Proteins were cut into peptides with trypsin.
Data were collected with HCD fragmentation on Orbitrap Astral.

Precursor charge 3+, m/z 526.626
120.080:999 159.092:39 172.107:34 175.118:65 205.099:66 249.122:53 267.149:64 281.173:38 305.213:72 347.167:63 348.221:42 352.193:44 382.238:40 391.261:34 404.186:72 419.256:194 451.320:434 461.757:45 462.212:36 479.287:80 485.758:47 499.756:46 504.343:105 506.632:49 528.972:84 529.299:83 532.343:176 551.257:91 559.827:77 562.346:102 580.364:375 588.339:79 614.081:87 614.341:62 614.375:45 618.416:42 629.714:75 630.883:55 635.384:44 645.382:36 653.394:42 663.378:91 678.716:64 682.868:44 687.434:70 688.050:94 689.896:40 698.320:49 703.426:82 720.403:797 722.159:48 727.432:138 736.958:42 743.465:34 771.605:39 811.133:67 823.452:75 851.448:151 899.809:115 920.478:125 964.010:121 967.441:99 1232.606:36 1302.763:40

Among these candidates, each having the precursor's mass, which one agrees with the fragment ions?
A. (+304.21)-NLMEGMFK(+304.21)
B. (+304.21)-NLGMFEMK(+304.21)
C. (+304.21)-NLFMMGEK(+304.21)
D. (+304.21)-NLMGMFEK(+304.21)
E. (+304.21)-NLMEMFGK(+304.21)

D ((+304.21)-NLMGMFEK(+304.21)). The b and y ions that match come to 4 for A, 4 for B, 4 for C, 8 for D and 4 for E.

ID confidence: almost certain, 99%
Assigned peaks: 120.080 imm F, 305.213 tag ion, 391.261 a1, 419.256 b1, 451.320 y1, 504.343 a2, 532.343 b2, 562.346 y2-H2O, 580.364 y2, 635.384 a3, 663.378 b3, 720.403 b4, 727.432 y3, 823.452 a5, 851.448 b5